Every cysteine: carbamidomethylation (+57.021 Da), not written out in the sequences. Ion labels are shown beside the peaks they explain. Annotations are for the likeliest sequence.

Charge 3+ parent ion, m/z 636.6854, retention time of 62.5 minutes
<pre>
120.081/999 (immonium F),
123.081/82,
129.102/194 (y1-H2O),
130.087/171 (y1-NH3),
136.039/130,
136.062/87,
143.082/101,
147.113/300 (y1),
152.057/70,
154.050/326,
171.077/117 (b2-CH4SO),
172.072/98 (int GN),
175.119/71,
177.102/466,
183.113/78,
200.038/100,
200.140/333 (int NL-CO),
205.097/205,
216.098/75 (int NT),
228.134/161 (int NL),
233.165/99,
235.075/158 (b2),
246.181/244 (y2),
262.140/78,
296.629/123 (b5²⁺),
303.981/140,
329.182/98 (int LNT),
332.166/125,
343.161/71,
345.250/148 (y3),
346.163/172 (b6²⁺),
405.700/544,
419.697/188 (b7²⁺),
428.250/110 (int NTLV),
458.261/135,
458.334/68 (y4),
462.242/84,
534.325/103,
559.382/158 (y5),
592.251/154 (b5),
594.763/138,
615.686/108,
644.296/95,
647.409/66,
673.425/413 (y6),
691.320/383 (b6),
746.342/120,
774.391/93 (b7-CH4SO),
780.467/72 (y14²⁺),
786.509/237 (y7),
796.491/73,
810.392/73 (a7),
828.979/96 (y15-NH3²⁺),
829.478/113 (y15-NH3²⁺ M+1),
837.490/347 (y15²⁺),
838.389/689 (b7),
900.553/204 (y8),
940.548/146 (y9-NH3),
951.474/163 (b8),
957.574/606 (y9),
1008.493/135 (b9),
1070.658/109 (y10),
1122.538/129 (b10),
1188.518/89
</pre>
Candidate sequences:
#1 SM(ox)NSRVFIGNLNTLVVK - 99%
PTMs: oxidation on M2; Formula: C83H142N24O25S; Monoisotopic mass: 1907.0299 Da; Precursor mass error: +2.4 ppm; Explained intensity: 68%; From protein: Heterogeneous nuclear ribonucleoproteins C1/C2 (Hnrnpc, Q9Z204); Residues: 13-29; Measured neutral mass: 1907.034 Da

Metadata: The sample was prepared from Mus musculus. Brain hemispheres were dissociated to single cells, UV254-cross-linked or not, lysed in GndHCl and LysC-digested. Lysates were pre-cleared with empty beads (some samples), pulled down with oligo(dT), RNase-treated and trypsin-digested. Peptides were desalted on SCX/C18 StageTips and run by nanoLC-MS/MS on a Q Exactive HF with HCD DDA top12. Recorded for this sample: material: brain hemisphere dissociated cells; genotype: wild type (R6/2 littermate); treatment: UV cross-linked (254 nm); extract: oligo(dT) pull-down of RNA-bound peptides; method: Q Exactive HF, C18 nanoLC, DDA. Protease: trypsin. Dissociation method: HCD.